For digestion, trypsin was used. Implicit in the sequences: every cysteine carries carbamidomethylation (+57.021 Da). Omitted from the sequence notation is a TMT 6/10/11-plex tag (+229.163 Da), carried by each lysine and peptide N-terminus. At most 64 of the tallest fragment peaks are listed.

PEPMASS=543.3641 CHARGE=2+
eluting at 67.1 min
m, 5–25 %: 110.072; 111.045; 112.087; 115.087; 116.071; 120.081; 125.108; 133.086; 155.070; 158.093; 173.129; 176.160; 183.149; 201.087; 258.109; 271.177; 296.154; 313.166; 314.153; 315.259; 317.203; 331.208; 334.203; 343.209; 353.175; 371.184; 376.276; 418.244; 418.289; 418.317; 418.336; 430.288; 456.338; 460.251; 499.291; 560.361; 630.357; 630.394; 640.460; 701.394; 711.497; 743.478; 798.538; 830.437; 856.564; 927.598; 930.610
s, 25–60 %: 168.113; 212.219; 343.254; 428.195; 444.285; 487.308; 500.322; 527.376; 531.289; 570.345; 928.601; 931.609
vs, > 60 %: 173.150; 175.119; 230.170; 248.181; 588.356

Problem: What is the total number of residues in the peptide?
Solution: A total of 8 residues.

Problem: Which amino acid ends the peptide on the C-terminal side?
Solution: It is arginine (R).

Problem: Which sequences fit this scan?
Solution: LIALASLR, 99%

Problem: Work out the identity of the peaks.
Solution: imm R-NH3 (112.087) | y1-NH3 (158.093) | y1 (175.119) | tag ion (230.170) | y2-NH3 (271.177) | a1 (315.259) | b1 (343.254) | b2 (456.338) | b3 (527.376) | y6 (630.394) | b4 (640.460) | b5 (711.497) | y7 (743.478)
Likely interfering peptide: SLGTPIEAVAEGVR (3+), giving y3 (331.208) | b2 (430.288) | y4 (460.251) | b3 (487.308) | y5 (531.289) | b4 (588.356) | y6 (630.357) | y7 (701.394) | y8 (830.437)